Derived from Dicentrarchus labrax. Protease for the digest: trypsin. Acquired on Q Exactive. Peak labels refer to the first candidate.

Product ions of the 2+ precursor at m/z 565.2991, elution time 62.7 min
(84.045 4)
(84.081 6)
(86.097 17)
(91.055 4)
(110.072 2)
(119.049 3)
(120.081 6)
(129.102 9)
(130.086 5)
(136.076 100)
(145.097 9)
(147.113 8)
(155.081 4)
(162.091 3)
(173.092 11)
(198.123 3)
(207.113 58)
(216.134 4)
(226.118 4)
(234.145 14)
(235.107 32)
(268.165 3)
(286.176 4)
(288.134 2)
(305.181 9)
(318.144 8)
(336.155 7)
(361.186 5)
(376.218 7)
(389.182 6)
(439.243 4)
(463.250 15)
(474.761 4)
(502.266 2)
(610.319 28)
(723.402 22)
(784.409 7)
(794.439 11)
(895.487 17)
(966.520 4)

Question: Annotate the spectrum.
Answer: 147.113: y1 +K | 234.145: y2 +S | 305.181: y3 +A | 463.250: y5 +TG | 610.319: y6 +F | 129.102: y1-H2O | 130.086: y1-NH3 | 216.134: y2-H2O | 502.266: b5-H2O | 84.081: imm(K-NH3) | 86.097: imm(L/I) | 120.081: imm(F) | 136.076: imm(Y)

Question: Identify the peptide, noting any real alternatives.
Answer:
- LYGSVFTGASK (99%)

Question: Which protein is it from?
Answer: Teashirt zinc finger homeobox 1 (LOC127367146, A0A8P4G430), residues 278 to 288.

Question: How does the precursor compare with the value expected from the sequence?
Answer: theoretical_mz=565.2980; error=+1.9 ppm.